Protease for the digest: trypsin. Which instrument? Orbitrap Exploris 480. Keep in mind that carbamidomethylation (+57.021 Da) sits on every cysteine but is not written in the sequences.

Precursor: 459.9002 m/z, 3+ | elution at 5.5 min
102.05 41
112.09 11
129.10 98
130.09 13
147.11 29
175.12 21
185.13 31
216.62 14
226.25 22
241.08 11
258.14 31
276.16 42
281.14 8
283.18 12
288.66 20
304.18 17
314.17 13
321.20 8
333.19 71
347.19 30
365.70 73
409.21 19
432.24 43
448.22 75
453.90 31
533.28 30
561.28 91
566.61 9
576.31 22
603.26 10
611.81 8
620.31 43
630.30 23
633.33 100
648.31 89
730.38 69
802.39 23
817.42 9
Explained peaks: 175.12 -> y(1); 333.19 -> y(3); 448.22 -> y(4); 576.31 -> y(5); 288.66 -> y(5)^2; 633.33 -> y(6); 730.38 -> y(7); 365.70 -> y(7)^2; 817.42 -> y(8); 409.21 -> y(8)^2; 304.18 -> b(2); 432.24 -> b(3); 216.62 -> b(3)^2; 561.28 -> b(4); 281.14 -> b(4)^2; 648.31 -> b(5); 802.39 -> b(7); 630.30 -> b(5)-H2O; 533.28 -> a(4); 620.31 -> a(5); 453.90 -> parent-H2O^3; 283.18 -> internal PGK; 102.05 -> immonium E; 112.09 -> immonium R-NH3
Ranking:
1) RFQESPGKDGTR | 99%
Chemical formula: C57H92N20O20 | Theoretical neutral mass: 1376.6797 Da | Intensity explained: 73% | Backbone bonds with an ion: 9 of 11 | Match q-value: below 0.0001 | Precursor neutral mass: 1376.679 Da | Residues the ladder does not order: R1-F2, G10-T11